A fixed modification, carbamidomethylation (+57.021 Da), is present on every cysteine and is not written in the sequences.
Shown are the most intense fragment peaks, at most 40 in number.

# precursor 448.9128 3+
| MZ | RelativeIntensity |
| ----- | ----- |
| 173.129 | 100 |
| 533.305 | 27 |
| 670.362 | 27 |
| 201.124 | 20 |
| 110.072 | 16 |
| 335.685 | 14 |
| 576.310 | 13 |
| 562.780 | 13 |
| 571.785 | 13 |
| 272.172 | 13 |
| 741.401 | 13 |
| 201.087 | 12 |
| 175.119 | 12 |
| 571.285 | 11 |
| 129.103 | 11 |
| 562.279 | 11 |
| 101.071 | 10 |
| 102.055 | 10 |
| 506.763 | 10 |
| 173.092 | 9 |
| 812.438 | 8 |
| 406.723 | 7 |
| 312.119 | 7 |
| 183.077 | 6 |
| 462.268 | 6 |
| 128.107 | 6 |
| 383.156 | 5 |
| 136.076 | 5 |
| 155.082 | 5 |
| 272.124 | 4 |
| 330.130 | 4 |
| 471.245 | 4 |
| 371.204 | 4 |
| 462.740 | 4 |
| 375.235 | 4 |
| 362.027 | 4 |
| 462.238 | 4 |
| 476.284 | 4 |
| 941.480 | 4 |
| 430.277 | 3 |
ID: KGNIQEVNSTVR
Confidence: 90%
Mods: none | Chemical formula: C55H97N19O20 | Precursor mass error: +0.6 ppm | Share of listed intensity explained: 15% | Cleavages seen: 4 of 11 | Order not fixed by the main ion series: K1-V7, T10-V11
Peak labels: 175.119: y1, 375.235: y3, 462.268: y4, 576.310: y5, 272.172: a3, 101.071: imm. Q, 102.055: imm. E

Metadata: Sample species: Mus musculus. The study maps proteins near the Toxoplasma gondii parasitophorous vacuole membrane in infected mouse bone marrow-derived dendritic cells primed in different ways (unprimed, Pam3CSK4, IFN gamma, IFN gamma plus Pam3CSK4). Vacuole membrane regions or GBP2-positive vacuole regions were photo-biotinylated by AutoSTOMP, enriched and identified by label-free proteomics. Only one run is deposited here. Sample conditions: strain: T. gondii ME49 expressing GFP and luciferase; material: bone marrow-derived dendritic cells; treatment: Toxoplasma gondii infection; time: 2 h post-infection. Protease: trypsin. The fragmentation method was HCD, and the measurements were made on Q Exactive HF.